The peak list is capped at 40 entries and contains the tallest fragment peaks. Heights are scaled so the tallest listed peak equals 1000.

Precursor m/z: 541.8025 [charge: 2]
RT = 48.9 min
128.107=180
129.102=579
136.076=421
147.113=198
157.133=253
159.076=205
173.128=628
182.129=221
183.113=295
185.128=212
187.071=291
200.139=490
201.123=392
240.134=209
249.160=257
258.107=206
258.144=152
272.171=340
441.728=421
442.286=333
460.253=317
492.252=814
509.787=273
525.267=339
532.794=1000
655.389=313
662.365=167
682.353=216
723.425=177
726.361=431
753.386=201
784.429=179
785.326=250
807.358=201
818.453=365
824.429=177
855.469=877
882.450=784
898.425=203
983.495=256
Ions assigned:
y2: 272.171
y6: 655.389
y7: 784.429
y8: 855.469
a2: 200.139
precursor-H2O^2: 532.794
Top candidate: QVAENVGIPR
ID confidence: very high
Calculated mass: 1081.5880 Da
Precursor error: +2.3 ppm
Matched intensity: 23%
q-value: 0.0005
Protein match: Formate--tetrahydrofolate ligase (fhs, A0A6N2U0T6)
Residues: 18-27
Organism: Bacteroides intestinalis
Observed mass: 1081.590 Da
Residues whose order the peaks leave open: Q1-V2, N5-I8, P9-R10
Likely co-fragmented peptide: DAAAASLYGSR (2+), giving b2 187.071, b3 258.107, y6 682.353, y7 753.386, y8 824.429

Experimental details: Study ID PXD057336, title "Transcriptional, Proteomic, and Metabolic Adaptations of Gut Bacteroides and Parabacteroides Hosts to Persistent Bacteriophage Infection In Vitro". Digestion was done with trypsin. The spectra come from Orbitrap Exploris 480, and fragmentation was by HCD.